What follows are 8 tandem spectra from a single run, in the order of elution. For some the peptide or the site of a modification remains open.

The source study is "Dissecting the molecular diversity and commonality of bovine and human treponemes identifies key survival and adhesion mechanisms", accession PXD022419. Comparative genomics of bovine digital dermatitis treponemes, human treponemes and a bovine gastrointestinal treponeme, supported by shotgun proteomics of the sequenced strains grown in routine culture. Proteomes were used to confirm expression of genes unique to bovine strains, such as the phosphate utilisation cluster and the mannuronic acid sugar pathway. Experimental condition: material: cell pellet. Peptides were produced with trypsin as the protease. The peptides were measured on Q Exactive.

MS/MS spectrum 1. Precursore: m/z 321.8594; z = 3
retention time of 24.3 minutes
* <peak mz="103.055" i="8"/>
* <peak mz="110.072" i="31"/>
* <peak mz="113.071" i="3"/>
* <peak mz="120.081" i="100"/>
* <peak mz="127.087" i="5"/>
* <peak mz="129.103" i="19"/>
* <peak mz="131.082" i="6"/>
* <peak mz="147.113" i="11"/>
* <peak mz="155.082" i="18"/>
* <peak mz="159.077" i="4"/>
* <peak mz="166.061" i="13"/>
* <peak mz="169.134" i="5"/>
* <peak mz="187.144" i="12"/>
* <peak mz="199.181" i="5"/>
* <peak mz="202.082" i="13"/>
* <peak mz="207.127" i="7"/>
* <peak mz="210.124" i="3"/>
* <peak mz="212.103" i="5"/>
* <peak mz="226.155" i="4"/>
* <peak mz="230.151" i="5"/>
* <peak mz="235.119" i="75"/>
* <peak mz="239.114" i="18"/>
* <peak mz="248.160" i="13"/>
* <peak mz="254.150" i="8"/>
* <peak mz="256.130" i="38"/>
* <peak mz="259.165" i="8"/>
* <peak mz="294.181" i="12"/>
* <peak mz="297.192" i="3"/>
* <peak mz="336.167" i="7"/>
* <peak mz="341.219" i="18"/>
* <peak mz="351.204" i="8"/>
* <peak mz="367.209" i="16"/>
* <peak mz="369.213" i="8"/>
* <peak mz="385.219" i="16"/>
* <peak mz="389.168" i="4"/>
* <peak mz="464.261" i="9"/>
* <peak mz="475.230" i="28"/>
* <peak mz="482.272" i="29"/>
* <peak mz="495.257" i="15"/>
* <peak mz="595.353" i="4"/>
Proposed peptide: PGTILPHTK, 99%
Monoisotopic mass: 962.5549 Da | Error: +1.5 ppm | Bonds covered: 7 of 8
Peaks accounted for:
* <peak mz="103.055" i="8"/> (unassigned)
* <peak mz="110.072" i="31"/> (Imm-H)
* <peak mz="113.071" i="3"/> (unassigned)
* <peak mz="120.081" i="100"/> (unassigned)
* <peak mz="127.087" i="5"/> (a2)
* <peak mz="129.103" i="19"/> (y1-H2O)
* <peak mz="131.082" i="6"/> (unassigned)
* <peak mz="147.113" i="11"/> (y1)
* <peak mz="155.082" i="18"/> (b2)
* <peak mz="159.077" i="4"/> (unassigned)
* <peak mz="166.061" i="13"/> (unassigned)
* <peak mz="169.134" i="5"/> (unassigned)
* <peak mz="187.144" i="12"/> (unassigned)
* <peak mz="199.181" i="5"/> (unassigned)
* <peak mz="202.082" i="13"/> (unassigned)
* <peak mz="207.127" i="7"/> (unassigned)
* <peak mz="210.124" i="3"/> (unassigned)
* <peak mz="212.103" i="5"/> (unassigned)
* <peak mz="226.155" i="4"/> (unassigned)
* <peak mz="230.151" i="5"/> (y2-H2O)
* <peak mz="235.119" i="75"/> (unassigned)
* <peak mz="239.114" i="18"/> (unassigned)
* <peak mz="248.160" i="13"/> (y2)
* <peak mz="254.150" i="8"/> (unassigned)
* <peak mz="256.130" i="38"/> (b3)
* <peak mz="259.165" i="8"/> (unassigned)
* <peak mz="294.181" i="12"/> (unassigned)
* <peak mz="297.192" i="3"/> (unassigned)
* <peak mz="336.167" i="7"/> (internal PHT)
* <peak mz="341.219" i="18"/> (a4)
* <peak mz="351.204" i="8"/> (b4-H2O)
* <peak mz="367.209" i="16"/> (y3-H2O)
* <peak mz="369.213" i="8"/> (b4)
* <peak mz="385.219" i="16"/> (y3)
* <peak mz="389.168" i="4"/> (unassigned)
* <peak mz="464.261" i="9"/> (y4-H2O)
* <peak mz="475.230" i="28"/> (unassigned)
* <peak mz="482.272" i="29"/> (y4)
* <peak mz="495.257" i="15"/> (unassigned)
* <peak mz="595.353" i="4"/> (y5)

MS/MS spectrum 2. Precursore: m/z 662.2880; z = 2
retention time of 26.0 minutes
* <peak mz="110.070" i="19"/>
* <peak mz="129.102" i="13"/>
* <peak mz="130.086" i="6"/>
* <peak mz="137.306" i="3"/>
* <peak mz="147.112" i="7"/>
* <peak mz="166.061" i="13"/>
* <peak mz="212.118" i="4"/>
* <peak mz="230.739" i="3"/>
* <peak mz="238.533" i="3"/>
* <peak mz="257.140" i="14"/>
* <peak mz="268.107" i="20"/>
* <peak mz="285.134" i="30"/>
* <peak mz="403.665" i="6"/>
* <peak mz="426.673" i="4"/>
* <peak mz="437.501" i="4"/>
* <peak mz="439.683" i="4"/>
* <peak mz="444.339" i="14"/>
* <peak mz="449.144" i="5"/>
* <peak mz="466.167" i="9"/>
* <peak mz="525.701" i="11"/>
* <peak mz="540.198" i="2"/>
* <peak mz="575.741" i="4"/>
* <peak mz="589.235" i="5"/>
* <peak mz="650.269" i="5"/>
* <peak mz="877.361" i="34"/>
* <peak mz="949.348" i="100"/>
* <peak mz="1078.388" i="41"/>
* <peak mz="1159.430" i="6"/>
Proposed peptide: FHPNVNSDEVK + a calcium ion in place of two protons (+37.947 Da) (site open), 40%
Peaks accounted for:
* <peak mz="110.070" i="19"/> (Imm-H)
* <peak mz="129.102" i="13"/> (y1-H2O)
* <peak mz="130.086" i="6"/> (y1-NH3)
* <peak mz="137.306" i="3"/> (unassigned)
* <peak mz="147.112" i="7"/> (y1)
* <peak mz="166.061" i="13"/> (unassigned)
* <peak mz="212.118" i="4"/> (unassigned)
* <peak mz="230.739" i="3"/> (unassigned)
* <peak mz="238.533" i="3"/> (unassigned)
* <peak mz="257.140" i="14"/> (a2)
* <peak mz="268.107" i="20"/> (unassigned)
* <peak mz="285.134" i="30"/> (b2)
* <peak mz="403.665" i="6"/> (unassigned)
* <peak mz="426.673" i="4"/> (unassigned)
* <peak mz="437.501" i="4"/> (unassigned)
* <peak mz="439.683" i="4"/> (unassigned)
* <peak mz="444.339" i="14"/> (unassigned)
* <peak mz="449.144" i="5"/> (unassigned)
* <peak mz="466.167" i="9"/> (b8-H2O^2)
* <peak mz="525.701" i="11"/> (unassigned)
* <peak mz="540.198" i="2"/> (unassigned)
* <peak mz="575.741" i="4"/> (unassigned)
* <peak mz="589.235" i="5"/> (b10^2)
* <peak mz="650.269" i="5"/> (unassigned)
* <peak mz="877.361" i="34"/> (unassigned)
* <peak mz="949.348" i="100"/> (b8)
* <peak mz="1078.388" i="41"/> (b9)
* <peak mz="1159.430" i="6"/> (unassigned)

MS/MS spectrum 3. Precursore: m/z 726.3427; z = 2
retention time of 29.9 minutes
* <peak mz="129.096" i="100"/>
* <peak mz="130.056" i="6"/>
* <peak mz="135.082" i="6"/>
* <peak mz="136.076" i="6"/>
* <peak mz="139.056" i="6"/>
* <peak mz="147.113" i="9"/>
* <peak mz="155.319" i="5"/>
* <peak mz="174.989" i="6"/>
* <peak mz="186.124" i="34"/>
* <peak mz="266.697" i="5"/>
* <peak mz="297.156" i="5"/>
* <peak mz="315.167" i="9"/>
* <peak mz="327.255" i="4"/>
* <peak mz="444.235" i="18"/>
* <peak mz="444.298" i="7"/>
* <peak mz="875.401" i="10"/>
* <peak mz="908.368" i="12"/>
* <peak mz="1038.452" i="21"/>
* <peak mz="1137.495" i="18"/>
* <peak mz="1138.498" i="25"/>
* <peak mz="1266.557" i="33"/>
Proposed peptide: GKEVYTNFENTK plus a sodium ion in place of a proton (+21.982 Da), site not determined, 40%
Peaks accounted for:
* <peak mz="129.096" i="100"/> (unassigned)
* <peak mz="130.056" i="6"/> (unassigned)
* <peak mz="135.082" i="6"/> (unassigned)
* <peak mz="136.076" i="6"/> (Imm-Y)
* <peak mz="139.056" i="6"/> (unassigned)
* <peak mz="147.113" i="9"/> (y1)
* <peak mz="155.319" i="5"/> (unassigned)
* <peak mz="174.989" i="6"/> (unassigned)
* <peak mz="186.124" i="34"/> (b2)
* <peak mz="266.697" i="5"/> (unassigned)
* <peak mz="297.156" i="5"/> (b3-H2O)
* <peak mz="315.167" i="9"/> (b3)
* <peak mz="327.255" i="4"/> (unassigned)
* <peak mz="444.235" i="18"/> (unassigned)
* <peak mz="444.298" i="7"/> (unassigned)
* <peak mz="875.401" i="10"/> (unassigned)
* <peak mz="908.368" i="12"/> (unassigned)
* <peak mz="1038.452" i="21"/> (y8)
* <peak mz="1137.495" i="18"/> (unassigned)
* <peak mz="1138.498" i="25"/> (unassigned)
* <peak mz="1266.557" i="33"/> (y10)

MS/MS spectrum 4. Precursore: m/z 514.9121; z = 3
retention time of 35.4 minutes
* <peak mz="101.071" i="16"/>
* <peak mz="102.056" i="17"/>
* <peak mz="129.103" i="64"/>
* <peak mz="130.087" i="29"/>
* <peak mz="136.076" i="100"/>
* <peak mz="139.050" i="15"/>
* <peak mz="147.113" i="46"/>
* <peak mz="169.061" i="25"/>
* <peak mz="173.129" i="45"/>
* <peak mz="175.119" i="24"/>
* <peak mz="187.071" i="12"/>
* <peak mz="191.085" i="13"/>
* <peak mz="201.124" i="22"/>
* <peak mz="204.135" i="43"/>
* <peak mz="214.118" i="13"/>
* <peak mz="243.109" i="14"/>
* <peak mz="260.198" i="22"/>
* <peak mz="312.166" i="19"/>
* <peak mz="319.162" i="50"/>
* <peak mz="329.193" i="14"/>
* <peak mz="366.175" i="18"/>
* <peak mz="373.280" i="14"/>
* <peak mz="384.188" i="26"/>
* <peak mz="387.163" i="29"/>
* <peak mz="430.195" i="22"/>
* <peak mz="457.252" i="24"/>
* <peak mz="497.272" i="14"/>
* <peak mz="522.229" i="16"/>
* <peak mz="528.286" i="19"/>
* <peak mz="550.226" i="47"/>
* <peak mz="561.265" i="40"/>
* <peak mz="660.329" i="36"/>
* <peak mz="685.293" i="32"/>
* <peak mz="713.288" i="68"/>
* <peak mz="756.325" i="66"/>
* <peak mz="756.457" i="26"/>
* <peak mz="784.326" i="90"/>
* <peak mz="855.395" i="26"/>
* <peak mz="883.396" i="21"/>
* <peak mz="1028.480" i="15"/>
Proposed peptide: DRDYYAVVNQN[Deamidated]GK, 99%
Monoisotopic mass: 1541.7110 Da | Error: +2.2 ppm | Bonds covered: 9 of 12
Peaks accounted for:
* <peak mz="101.071" i="16"/> (Imm-Q)
* <peak mz="102.056" i="17"/> (unassigned)
* <peak mz="129.103" i="64"/> (y1-H2O)
* <peak mz="130.087" i="29"/> (y1-NH3)
* <peak mz="136.076" i="100"/> (Imm-Y)
* <peak mz="139.050" i="15"/> (unassigned)
* <peak mz="147.113" i="46"/> (y1)
* <peak mz="169.061" i="25"/> (unassigned)
* <peak mz="173.129" i="45"/> (unassigned)
* <peak mz="175.119" i="24"/> (unassigned)
* <peak mz="187.071" i="12"/> (unassigned)
* <peak mz="191.085" i="13"/> (unassigned)
* <peak mz="201.124" i="22"/> (unassigned)
* <peak mz="204.135" i="43"/> (y2)
* <peak mz="214.118" i="13"/> (internal VN)
* <peak mz="243.109" i="14"/> (internal NQ)
* <peak mz="260.198" i="22"/> (unassigned)
* <peak mz="312.166" i="19"/> (unassigned)
* <peak mz="319.162" i="50"/> (y3)
* <peak mz="329.193" i="14"/> (unassigned)
* <peak mz="366.175" i="18"/> (unassigned)
* <peak mz="373.280" i="14"/> (unassigned)
* <peak mz="384.188" i="26"/> (unassigned)
* <peak mz="387.163" i="29"/> (b3)
* <peak mz="430.195" i="22"/> (y4-NH3)
* <peak mz="457.252" i="24"/> (unassigned)
* <peak mz="497.272" i="14"/> (unassigned)
* <peak mz="522.229" i="16"/> (a4)
* <peak mz="528.286" i="19"/> (unassigned)
* <peak mz="550.226" i="47"/> (b4)
* <peak mz="561.265" i="40"/> (y5)
* <peak mz="660.329" i="36"/> (y6)
* <peak mz="685.293" i="32"/> (a5)
* <peak mz="713.288" i="68"/> (b5)
* <peak mz="756.325" i="66"/> (unassigned)
* <peak mz="756.457" i="26"/> (unassigned)
* <peak mz="784.326" i="90"/> (b6)
* <peak mz="855.395" i="26"/> (a7)
* <peak mz="883.396" i="21"/> (b7)
* <peak mz="1028.480" i="15"/> (unassigned)

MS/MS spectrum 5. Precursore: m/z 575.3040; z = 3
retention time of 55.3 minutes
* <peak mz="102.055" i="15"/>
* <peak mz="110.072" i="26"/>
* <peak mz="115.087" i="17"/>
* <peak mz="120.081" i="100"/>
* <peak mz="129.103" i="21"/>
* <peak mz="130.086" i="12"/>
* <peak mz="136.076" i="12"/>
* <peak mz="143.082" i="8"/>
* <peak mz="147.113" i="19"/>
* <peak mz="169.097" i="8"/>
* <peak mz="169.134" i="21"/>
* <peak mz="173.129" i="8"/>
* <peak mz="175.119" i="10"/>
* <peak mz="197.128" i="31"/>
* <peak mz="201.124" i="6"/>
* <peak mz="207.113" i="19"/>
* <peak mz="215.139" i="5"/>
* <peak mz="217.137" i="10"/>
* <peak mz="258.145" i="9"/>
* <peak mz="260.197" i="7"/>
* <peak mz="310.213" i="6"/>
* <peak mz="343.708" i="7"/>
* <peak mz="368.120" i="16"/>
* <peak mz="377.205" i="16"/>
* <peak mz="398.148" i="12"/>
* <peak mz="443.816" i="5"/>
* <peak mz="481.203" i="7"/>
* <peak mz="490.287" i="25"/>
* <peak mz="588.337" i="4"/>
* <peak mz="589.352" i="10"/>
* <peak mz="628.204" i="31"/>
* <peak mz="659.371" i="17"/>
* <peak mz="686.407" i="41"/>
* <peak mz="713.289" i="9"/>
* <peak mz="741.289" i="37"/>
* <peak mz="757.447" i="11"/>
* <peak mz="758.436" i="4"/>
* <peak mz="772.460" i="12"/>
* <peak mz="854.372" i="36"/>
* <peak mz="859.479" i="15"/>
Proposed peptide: MEHN[Deamidated]DIIIAPVLTEK, 95%
Monoisotopic mass: 1722.8862 Da | Error: +2.3 ppm | Bonds covered: 10 of 14
Peaks accounted for:
* <peak mz="102.055" i="15"/> (Imm-E)
* <peak mz="110.072" i="26"/> (Imm-H)
* <peak mz="115.087" i="17"/> (unassigned)
* <peak mz="120.081" i="100"/> (unassigned)
* <peak mz="129.103" i="21"/> (y1-H2O)
* <peak mz="130.086" i="12"/> (y1-NH3)
* <peak mz="136.076" i="12"/> (unassigned)
* <peak mz="143.082" i="8"/> (unassigned)
* <peak mz="147.113" i="19"/> (y1)
* <peak mz="169.097" i="8"/> (internal AP)
* <peak mz="169.134" i="21"/> (internal PV-CO)
* <peak mz="173.129" i="8"/> (unassigned)
* <peak mz="175.119" i="10"/> (unassigned)
* <peak mz="197.128" i="31"/> (internal PV)
* <peak mz="201.124" i="6"/> (unassigned)
* <peak mz="207.113" i="19"/> (unassigned)
* <peak mz="215.139" i="5"/> (internal LT)
* <peak mz="217.137" i="10"/> (unassigned)
* <peak mz="258.145" i="9"/> (y2-H2O)
* <peak mz="260.197" i="7"/> (unassigned)
* <peak mz="310.213" i="6"/> (internal PVL)
* <peak mz="343.708" i="7"/> (y6^2)
* <peak mz="368.120" i="16"/> (internal HN[Deamidated]D)
* <peak mz="377.205" i="16"/> (y3)
* <peak mz="398.148" i="12"/> (b3)
* <peak mz="443.816" i="5"/> (unassigned)
* <peak mz="481.203" i="7"/> (internal HN[Deamidated]DI)
* <peak mz="490.287" i="25"/> (y4)
* <peak mz="588.337" i="4"/> (unassigned)
* <peak mz="589.352" i="10"/> (y5)
* <peak mz="628.204" i="31"/> (b5)
* <peak mz="659.371" i="17"/> (unassigned)
* <peak mz="686.407" i="41"/> (y6)
* <peak mz="713.289" i="9"/> (a6)
* <peak mz="741.289" i="37"/> (b6)
* <peak mz="757.447" i="11"/> (y7)
* <peak mz="758.436" i="4"/> (unassigned)
* <peak mz="772.460" i="12"/> (unassigned)
* <peak mz="854.372" i="36"/> (b7)
* <peak mz="859.479" i="15"/> (unassigned)

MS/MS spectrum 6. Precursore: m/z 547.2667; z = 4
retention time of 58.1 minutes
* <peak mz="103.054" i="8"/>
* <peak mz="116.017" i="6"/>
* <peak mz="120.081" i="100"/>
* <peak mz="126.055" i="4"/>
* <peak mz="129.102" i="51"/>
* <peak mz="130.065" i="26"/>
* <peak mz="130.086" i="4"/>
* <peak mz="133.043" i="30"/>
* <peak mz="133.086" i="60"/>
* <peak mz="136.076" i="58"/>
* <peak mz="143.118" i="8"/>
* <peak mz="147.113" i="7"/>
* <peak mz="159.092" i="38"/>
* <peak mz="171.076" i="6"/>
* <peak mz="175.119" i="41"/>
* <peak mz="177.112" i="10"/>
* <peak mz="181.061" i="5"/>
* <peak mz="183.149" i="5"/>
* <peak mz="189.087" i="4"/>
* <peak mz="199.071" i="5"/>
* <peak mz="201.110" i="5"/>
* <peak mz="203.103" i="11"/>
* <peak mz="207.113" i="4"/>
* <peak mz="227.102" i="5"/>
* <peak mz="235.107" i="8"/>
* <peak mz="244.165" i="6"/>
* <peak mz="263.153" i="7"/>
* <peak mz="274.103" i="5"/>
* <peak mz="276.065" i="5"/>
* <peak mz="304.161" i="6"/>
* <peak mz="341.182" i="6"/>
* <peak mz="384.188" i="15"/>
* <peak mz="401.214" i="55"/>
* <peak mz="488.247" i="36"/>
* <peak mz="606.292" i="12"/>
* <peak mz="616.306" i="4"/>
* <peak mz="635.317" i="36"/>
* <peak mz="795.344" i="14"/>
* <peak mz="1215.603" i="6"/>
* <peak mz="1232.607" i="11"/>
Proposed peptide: ESGLKEGKDFWLC[Carbamidomethyl]FSPER with an M+1 precursor, 90%
Monoisotopic mass: 2184.0310 Da | Bonds covered: 7 of 17
Peaks accounted for:
* <peak mz="103.054" i="8"/> (unassigned)
* <peak mz="116.017" i="6"/> (unassigned)
* <peak mz="120.081" i="100"/> (Imm-F)
* <peak mz="126.055" i="4"/> (unassigned)
* <peak mz="129.102" i="51"/> (unassigned)
* <peak mz="130.065" i="26"/> (unassigned)
* <peak mz="130.086" i="4"/> (unassigned)
* <peak mz="133.043" i="30"/> (Imm-C(cam))
* <peak mz="133.086" i="60"/> (unassigned)
* <peak mz="136.076" i="58"/> (unassigned)
* <peak mz="143.118" i="8"/> (unassigned)
* <peak mz="147.113" i="7"/> (unassigned)
* <peak mz="159.092" i="38"/> (Imm-W)
* <peak mz="171.076" i="6"/> (unassigned)
* <peak mz="175.119" i="41"/> (y1)
* <peak mz="177.112" i="10"/> (unassigned)
* <peak mz="181.061" i="5"/> (unassigned)
* <peak mz="183.149" i="5"/> (unassigned)
* <peak mz="189.087" i="4"/> (a2)
* <peak mz="199.071" i="5"/> (b2-H2O)
* <peak mz="201.110" i="5"/> (y3^2)
* <peak mz="203.103" i="11"/> (unassigned)
* <peak mz="207.113" i="4"/> (internal FS-CO)
* <peak mz="227.102" i="5"/> (internal PE)
* <peak mz="235.107" i="8"/> (internal FS)
* <peak mz="244.165" i="6"/> (unassigned)
* <peak mz="263.153" i="7"/> (unassigned)
* <peak mz="274.103" i="5"/> (b3)
* <peak mz="276.065" i="5"/> (unassigned)
* <peak mz="304.161" i="6"/> (y2)
* <peak mz="341.182" i="6"/> (unassigned)
* <peak mz="384.188" i="15"/> (y3-NH3)
* <peak mz="401.214" i="55"/> (y3)
* <peak mz="488.247" i="36"/> (y4)
* <peak mz="606.292" i="12"/> (unassigned)
* <peak mz="616.306" i="4"/> (unassigned)
* <peak mz="635.317" i="36"/> (y5)
* <peak mz="795.344" i="14"/> (y6)
* <peak mz="1215.603" i="6"/> (unassigned)
* <peak mz="1232.607" i="11"/> (unassigned)

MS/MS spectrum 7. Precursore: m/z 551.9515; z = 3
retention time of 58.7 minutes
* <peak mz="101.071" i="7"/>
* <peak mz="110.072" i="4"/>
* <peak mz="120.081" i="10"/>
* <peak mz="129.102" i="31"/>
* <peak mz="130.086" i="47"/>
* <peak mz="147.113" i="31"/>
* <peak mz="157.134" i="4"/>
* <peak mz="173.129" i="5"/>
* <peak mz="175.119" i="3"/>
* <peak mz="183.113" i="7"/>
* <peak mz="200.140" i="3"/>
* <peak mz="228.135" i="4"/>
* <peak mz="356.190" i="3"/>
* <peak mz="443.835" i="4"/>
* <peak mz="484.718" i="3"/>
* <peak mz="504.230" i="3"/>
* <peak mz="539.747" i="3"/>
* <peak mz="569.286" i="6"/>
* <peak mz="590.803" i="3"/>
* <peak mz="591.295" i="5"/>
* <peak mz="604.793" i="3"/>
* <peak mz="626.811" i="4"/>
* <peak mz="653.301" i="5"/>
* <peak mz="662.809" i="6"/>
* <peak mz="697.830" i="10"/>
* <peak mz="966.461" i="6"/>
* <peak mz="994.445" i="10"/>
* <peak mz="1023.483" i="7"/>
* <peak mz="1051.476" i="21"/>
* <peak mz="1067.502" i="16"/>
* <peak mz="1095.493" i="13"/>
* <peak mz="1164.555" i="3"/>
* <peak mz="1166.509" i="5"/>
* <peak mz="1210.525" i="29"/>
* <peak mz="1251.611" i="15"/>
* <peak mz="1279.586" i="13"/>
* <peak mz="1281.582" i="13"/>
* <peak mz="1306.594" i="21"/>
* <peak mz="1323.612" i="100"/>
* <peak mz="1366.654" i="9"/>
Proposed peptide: LNQIGTVTETIDAIK and a calcium ion in place of two protons (+37.947 Da), position not fixed by the fragments, 30%
Peaks accounted for:
* <peak mz="101.071" i="7"/> (Imm-Q)
* <peak mz="110.072" i="4"/> (unassigned)
* <peak mz="120.081" i="10"/> (unassigned)
* <peak mz="129.102" i="31"/> (y1-H2O)
* <peak mz="130.086" i="47"/> (y1-NH3)
* <peak mz="147.113" i="31"/> (y1)
* <peak mz="157.134" i="4"/> (unassigned)
* <peak mz="173.129" i="5"/> (unassigned)
* <peak mz="175.119" i="3"/> (unassigned)
* <peak mz="183.113" i="7"/> (unassigned)
* <peak mz="200.140" i="3"/> (a2)
* <peak mz="228.135" i="4"/> (b2)
* <peak mz="356.190" i="3"/> (b3)
* <peak mz="443.835" i="4"/> (unassigned)
* <peak mz="484.718" i="3"/> (unassigned)
* <peak mz="504.230" i="3"/> (unassigned)
* <peak mz="539.747" i="3"/> (unassigned)
* <peak mz="569.286" i="6"/> (unassigned)
* <peak mz="590.803" i="3"/> (unassigned)
* <peak mz="591.295" i="5"/> (unassigned)
* <peak mz="604.793" i="3"/> (unassigned)
* <peak mz="626.811" i="4"/> (unassigned)
* <peak mz="653.301" i="5"/> (unassigned)
* <peak mz="662.809" i="6"/> (unassigned)
* <peak mz="697.830" i="10"/> (unassigned)
* <peak mz="966.461" i="6"/> (unassigned)
* <peak mz="994.445" i="10"/> (b9)
* <peak mz="1023.483" i="7"/> (unassigned)
* <peak mz="1051.476" i="21"/> (unassigned)
* <peak mz="1067.502" i="16"/> (a10)
* <peak mz="1095.493" i="13"/> (b10)
* <peak mz="1164.555" i="3"/> (unassigned)
* <peak mz="1166.509" i="5"/> (unassigned)
* <peak mz="1210.525" i="29"/> (unassigned)
* <peak mz="1251.611" i="15"/> (unassigned)
* <peak mz="1279.586" i="13"/> (unassigned)
* <peak mz="1281.582" i="13"/> (unassigned)
* <peak mz="1306.594" i="21"/> (b12-NH3)
* <peak mz="1323.612" i="100"/> (b12)
* <peak mz="1366.654" i="9"/> (unassigned)

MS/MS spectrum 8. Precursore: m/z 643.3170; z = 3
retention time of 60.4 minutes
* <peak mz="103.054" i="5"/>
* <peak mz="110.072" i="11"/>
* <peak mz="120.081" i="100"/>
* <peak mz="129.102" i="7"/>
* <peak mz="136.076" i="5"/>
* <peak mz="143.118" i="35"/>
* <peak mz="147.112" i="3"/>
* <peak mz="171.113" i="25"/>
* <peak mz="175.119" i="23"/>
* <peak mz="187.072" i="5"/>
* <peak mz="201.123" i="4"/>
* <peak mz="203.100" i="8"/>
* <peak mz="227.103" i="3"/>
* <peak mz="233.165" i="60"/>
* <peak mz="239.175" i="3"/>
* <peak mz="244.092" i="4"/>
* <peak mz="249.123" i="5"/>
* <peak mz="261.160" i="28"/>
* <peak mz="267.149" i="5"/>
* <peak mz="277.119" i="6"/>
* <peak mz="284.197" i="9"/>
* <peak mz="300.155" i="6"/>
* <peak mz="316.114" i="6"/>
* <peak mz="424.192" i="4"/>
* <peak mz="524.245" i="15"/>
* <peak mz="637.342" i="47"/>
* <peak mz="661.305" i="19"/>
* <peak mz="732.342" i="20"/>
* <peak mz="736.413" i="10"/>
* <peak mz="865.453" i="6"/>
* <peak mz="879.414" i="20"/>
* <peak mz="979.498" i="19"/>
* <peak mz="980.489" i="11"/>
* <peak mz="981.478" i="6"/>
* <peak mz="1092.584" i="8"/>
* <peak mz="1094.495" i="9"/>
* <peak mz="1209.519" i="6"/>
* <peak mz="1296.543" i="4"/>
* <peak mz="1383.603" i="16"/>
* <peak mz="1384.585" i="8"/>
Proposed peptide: AVIFLSSDNTFAHSFDR with an M+1 precursor, 99%
Monoisotopic mass: 1925.9272 Da | Bonds covered: 11 of 16
Peaks accounted for:
* <peak mz="103.054" i="5"/> (unassigned)
* <peak mz="110.072" i="11"/> (Imm-H)
* <peak mz="120.081" i="100"/> (Imm-F)
* <peak mz="129.102" i="7"/> (unassigned)
* <peak mz="136.076" i="5"/> (unassigned)
* <peak mz="143.118" i="35"/> (a2)
* <peak mz="147.112" i="3"/> (unassigned)
* <peak mz="171.113" i="25"/> (b2)
* <peak mz="175.119" i="23"/> (y1)
* <peak mz="187.072" i="5"/> (unassigned)
* <peak mz="201.123" i="4"/> (internal LS)
* <peak mz="203.100" i="8"/> (unassigned)
* <peak mz="227.103" i="3"/> (unassigned)
* <peak mz="233.165" i="60"/> (internal IF-CO)
* <peak mz="239.175" i="3"/> (unassigned)
* <peak mz="244.092" i="4"/> (unassigned)
* <peak mz="249.123" i="5"/> (internal TF)
* <peak mz="261.160" i="28"/> (internal IF)
* <peak mz="267.149" i="5"/> (unassigned)
* <peak mz="277.119" i="6"/> (unassigned)
* <peak mz="284.197" i="9"/> (b3)
* <peak mz="300.155" i="6"/> (unassigned)
* <peak mz="316.114" i="6"/> (unassigned)
* <peak mz="424.192" i="4"/> (unassigned)
* <peak mz="524.245" i="15"/> (y4)
* <peak mz="637.342" i="47"/> (unassigned)
* <peak mz="661.305" i="19"/> (y5)
* <peak mz="732.342" i="20"/> (y6)
* <peak mz="736.413" i="10"/> (unassigned)
* <peak mz="865.453" i="6"/> (unassigned)
* <peak mz="879.414" i="20"/> (y7)
* <peak mz="979.498" i="19"/> (unassigned)
* <peak mz="980.489" i="11"/> (unassigned)
* <peak mz="981.478" i="6"/> (unassigned)
* <peak mz="1092.584" i="8"/> (unassigned)
* <peak mz="1094.495" i="9"/> (y9)
* <peak mz="1209.519" i="6"/> (y10)
* <peak mz="1296.543" i="4"/> (y11)
* <peak mz="1383.603" i="16"/> (y12)
* <peak mz="1384.585" i="8"/> (unassigned)